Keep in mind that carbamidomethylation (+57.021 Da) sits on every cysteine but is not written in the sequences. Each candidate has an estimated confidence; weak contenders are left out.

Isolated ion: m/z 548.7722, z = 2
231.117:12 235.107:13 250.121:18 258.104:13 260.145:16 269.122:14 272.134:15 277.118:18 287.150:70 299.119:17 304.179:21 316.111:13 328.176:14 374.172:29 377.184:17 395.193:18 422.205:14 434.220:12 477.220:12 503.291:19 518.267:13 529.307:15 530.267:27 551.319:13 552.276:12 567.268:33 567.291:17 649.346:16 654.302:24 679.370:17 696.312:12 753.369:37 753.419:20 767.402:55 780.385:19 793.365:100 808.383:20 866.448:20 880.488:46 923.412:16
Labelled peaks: y(2)-NH3 = 272.134 | b(2)-NH3 = 287.150 | b(2) = 304.179 | PEF internal = 374.172 | b(4) = 530.267 | y(4) = 567.268 | y(5) = 696.312 | a(6) = 780.385 | y(6) = 793.365 | b(6) = 808.383
Putative peptide: FRPEFMNR
Assignment confidence: very strong
PTMs: none
Calculated mass: 1095.5284 Da
Bond coverage: 4 of 7
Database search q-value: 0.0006

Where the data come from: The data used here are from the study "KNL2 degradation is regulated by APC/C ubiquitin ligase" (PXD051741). The origin of the sample is Arabidopsis thaliana. Sample conditions: extract: IgG bead affinity purification, in-gel tryptic digest. Proteins were subjected to digestion with trypsin. Instrument: maXis.